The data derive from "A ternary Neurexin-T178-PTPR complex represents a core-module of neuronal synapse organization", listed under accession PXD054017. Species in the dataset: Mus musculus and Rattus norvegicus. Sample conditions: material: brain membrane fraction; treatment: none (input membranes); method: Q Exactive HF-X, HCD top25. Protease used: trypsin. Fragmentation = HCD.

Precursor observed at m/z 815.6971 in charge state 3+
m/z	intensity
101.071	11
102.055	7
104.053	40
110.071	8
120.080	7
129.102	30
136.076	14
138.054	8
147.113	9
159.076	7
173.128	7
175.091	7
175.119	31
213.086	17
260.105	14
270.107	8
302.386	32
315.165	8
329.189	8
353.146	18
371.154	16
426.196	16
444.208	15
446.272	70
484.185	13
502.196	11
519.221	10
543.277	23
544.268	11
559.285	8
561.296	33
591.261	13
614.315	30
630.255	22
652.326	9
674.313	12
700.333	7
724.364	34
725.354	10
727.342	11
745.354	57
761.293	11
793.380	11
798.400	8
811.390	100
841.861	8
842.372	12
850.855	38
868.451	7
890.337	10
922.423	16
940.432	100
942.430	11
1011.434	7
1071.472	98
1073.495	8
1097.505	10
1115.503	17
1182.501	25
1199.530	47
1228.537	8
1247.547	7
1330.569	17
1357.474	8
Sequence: ADKEVAMPDGTMQMESYDGTLR
Confidence: almost certain
Could also be: n/a
Mods: none; Monoisotopic mass: 2444.0658 Da; Mass error: +1.5 ppm
Peak labels:
immonium Q	101.071
immonium E	102.055
immonium M	104.053
immonium Y	136.076
a_2	159.076
y_1	175.119
int PD	213.086
int MQ	260.105
int PDG	270.107
b_3	315.165
int PDGT	371.154
b_4-H2O	426.196
b_4	444.208
y_4	446.272
int PDGTM	502.196
b_5	543.277
y_5-NH3	544.268
y_5	561.296
y_10-H2O^2+	591.261
b_6	614.315
int PDGTMQ	630.255
y_6	724.364
b_7-H2O	727.342
b_7	745.354
y_7-H2O	793.380
y_7	811.390
y_15-H2O^2+	841.861
y_15-H2O^2+ M+1	842.372
y_15^2+	850.855
y_8-H2O	922.423
y_8	940.432
y_9	1071.472
b_11-H2O	1097.505
b_11	1115.503
y_10-NH3	1182.501
y_10	1199.530
b_12-H2O	1228.537
y_11	1330.569